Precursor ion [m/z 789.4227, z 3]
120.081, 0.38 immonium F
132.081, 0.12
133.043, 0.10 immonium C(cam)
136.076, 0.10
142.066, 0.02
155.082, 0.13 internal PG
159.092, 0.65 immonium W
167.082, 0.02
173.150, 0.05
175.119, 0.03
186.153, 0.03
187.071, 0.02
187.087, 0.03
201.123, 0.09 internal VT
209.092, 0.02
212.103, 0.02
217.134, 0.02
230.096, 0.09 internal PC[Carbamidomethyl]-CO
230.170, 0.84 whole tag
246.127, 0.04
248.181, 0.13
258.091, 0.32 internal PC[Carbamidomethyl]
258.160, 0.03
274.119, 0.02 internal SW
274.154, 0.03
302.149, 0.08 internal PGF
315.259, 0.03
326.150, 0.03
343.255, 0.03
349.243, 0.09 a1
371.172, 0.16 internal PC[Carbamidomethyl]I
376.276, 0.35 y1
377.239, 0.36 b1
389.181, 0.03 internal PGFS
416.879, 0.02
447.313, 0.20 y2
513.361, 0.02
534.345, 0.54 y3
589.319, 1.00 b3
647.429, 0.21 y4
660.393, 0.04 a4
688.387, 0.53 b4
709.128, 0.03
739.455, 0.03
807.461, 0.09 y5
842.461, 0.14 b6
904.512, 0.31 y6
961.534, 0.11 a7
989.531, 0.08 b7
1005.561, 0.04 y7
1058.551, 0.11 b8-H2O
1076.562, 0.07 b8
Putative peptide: [TMT6plex]-FPDVPGFSWVTPC[Carbamidomethyl]ISAK[TMT6plex]
Confidence: high
Lower-ranked matches: none close
Molecular formula: C106[13C]8H170N22[15N]2O28S
Calculated mass: 2365.2546 Da
Mass error: -3.5 ppm
Backbone bonds with an ion: 13 of 16
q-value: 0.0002

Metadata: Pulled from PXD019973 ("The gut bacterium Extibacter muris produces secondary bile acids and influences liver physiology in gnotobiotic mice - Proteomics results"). Species: Mus musculus. Conditions of this sample: material: liver. The protease used was trypsin. MS/MS acquired on Q Exactive HF.